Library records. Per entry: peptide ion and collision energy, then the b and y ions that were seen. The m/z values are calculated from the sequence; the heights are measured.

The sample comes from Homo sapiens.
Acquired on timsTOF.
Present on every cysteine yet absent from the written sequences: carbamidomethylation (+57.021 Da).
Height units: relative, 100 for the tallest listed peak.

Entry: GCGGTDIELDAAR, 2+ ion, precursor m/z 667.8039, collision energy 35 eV
218.0594;82 [b2+]
275.0808;44 [b3+]
432.2201;23 [y4+]
545.3042;67 [y5+]
661.2610;45 [b7+]
674.3468;100 [y6+]
787.4308;50 [y7+]
902.4578;55 [y8+]
1003.5055;36 [y9+]
1060.5270;42 [y10+]
1117.5483;26 [y11+]

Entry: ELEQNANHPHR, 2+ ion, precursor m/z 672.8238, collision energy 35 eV
243.1339;100 [b2+]
409.2306;59 [y3+]
546.2896;82 [y4+]
614.2780;71 [b5+]
660.3325;12 [y5+]
685.3151;21 [b6+]
731.3696;45 [y6+]
799.3581;55 [b7+]
845.4125;34 [y7+]
936.4170;60 [b8+]
973.4711;81 [y8+]
1102.5137;63 [y9+]

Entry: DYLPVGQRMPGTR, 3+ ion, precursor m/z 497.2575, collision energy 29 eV
279.0975;53 [b2+]
392.1816;38 [b3+]
489.2344;57 [b4+]
501.2691;27 [y9++]
549.7955;100 [y10++]
606.3375;99 [y11++]
773.3828;61 [b7+]
1098.5836;17 [y10+]

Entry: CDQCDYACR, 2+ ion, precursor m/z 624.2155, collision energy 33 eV
276.0649;65 [b2+]
335.1496;55 [y2+]
404.1234;59 [b3+]
406.1867;100 [y3+]
569.2501;31 [y4+]
679.1810;46 [b5+]
684.2770;18 [y5+]
844.3076;78 [y6+]
972.3662;8 [y7+]
1087.3932;34 [y8+]

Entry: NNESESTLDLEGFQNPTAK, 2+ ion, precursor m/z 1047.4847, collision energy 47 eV
358.1357;65 [b3+]
416.2504;100 [y4+]
530.2933;46 [y5+]
574.2103;53 [b5+]
658.3519;59 [y6+]
762.2900;44 [b7+]
805.4203;41 [y7+]
862.4418;53 [y8+]
991.4843;36 [y9+]
1104.5684;35 [y10+]
1219.5953;49 [y11+]
1433.7271;76 [y13+]
1436.6176;31 [b13+]

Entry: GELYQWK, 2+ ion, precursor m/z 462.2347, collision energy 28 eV
333.1921;100 [y2+]
461.2507;42 [y3+]
463.2187;42 [b4+]
624.3140;91 [y4+]
737.3981;12 [y5+]

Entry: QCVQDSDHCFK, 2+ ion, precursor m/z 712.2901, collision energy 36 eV
289.0965;44 [b2+]
388.1649;59 [b3+]
454.2119;100 [y3+]
591.2708;10 [y4+]
706.2977;32 [y5+]
908.3567;76 [y7+]
1036.4153;79 [y8+]
1135.4836;25 [y9+]

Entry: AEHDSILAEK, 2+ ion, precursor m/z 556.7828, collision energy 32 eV
276.1554;22 [y2+]
338.1459;39 [b3+]
347.1925;64 [y3+]
453.1729;35 [b4+]
460.2766;66 [y4+]
540.2049;57 [b5+]
573.3607;10 [y5+]
653.2889;100 [b6+]
660.3926;88 [y6+]
766.3730;83 [b7+]
775.4196;84 [y7+]
837.4101;46 [b8+]
912.4785;38 [y8+]
966.4527;16 [b9+]
1041.5211;7 [y9+]

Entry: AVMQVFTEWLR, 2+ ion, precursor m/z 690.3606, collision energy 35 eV
302.1533;27 [b3+]
430.2119;100 [b4+]
474.2823;17 [y3+]
529.2803;33 [b5+]
603.3250;26 [y4+]
676.3487;14 [b6+]
704.3726;31 [y5+]
851.4410;66 [y6+]
950.5094;44 [y7+]
1078.5680;4 [y8+]
1209.6085;9 [y9+]

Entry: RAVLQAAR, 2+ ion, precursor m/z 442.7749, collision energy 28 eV
327.2139;55 [b3+]
440.2980;53 [b4+]
445.2518;100 [y4+]
558.3358;71 [y5+]
568.3566;89 [b5+]
639.3937;44 [b6+]
657.4042;58 [y6+]
710.4308;22 [b7+]
728.4413;81 [y7+]

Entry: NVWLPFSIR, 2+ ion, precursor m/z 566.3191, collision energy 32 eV
288.2030;55 [y2+]
400.1979;30 [b3+]
619.3562;100 [y5+]
732.4403;45 [y6+]
918.5196;49 [y7+]

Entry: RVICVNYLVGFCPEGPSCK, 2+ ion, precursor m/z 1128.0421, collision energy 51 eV
491.2282;70 [y4+]
548.2497;100 [y5+]
742.4028;45 [b6+]
774.3451;58 [y7+]
905.4662;21 [b7+]
934.3757;70 [y8+]
1018.5502;41 [b8+]
1138.4656;58 [y10+]
1174.6401;39 [b10+]
1321.7085;54 [b11+]